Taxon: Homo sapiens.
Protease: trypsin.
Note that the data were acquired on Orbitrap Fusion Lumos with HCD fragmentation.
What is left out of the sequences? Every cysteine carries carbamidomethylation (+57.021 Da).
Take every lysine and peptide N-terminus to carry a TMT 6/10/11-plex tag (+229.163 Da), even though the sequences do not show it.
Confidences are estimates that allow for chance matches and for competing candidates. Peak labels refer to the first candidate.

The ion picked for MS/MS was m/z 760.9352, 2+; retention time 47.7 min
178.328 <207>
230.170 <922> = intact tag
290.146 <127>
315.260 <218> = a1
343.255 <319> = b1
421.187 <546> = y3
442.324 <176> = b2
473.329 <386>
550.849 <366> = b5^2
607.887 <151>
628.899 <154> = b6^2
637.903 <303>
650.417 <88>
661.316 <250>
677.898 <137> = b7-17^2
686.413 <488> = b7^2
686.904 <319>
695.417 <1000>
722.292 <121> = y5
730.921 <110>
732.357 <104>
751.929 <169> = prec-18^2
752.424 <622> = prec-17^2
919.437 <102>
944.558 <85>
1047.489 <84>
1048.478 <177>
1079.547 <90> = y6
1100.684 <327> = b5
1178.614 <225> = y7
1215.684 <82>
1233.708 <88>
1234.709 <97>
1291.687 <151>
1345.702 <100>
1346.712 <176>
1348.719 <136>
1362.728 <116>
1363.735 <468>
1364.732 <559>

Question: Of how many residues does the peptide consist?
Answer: Residues: 8.

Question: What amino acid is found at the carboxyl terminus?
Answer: M = methionine.

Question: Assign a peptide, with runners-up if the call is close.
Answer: IVKWDRDM
How sure: confident, 99%

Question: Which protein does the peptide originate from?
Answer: Beta-2-microglobulin (B2M, P61769), residues 112 to 119.

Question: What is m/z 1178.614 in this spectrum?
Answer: The ion y7 accounts for m/z 1178.614: the last 7 residues (VKWDRDM), charge 1+.

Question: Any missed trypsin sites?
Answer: n = 2; after K3 and R6.